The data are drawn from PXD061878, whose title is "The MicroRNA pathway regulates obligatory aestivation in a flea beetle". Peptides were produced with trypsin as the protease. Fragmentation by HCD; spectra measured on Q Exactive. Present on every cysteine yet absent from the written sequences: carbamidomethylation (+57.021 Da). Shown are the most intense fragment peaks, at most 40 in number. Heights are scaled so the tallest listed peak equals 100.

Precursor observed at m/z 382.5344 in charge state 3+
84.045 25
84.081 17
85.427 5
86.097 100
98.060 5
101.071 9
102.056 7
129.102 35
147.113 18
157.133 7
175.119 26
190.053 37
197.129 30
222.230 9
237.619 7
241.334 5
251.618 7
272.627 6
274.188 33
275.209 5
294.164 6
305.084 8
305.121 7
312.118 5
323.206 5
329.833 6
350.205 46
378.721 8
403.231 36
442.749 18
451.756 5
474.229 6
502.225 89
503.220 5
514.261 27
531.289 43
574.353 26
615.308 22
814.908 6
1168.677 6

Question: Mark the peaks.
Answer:
175.119: y_1
274.188: y_2
403.231: y_3
531.289: y_4
502.225: b_4
251.618: b_4^2
615.308: b_5
514.261: y_4-NH3
474.229: a_4
84.045: imm(E-H2O)
86.097: imm(L/I)
101.071: imm(Q)
102.056: imm(E)

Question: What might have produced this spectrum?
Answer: TRDEIQEVR
P(correct): 0.99

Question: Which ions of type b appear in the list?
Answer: b4 and b5.

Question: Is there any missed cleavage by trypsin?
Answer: After R2; 1 in total.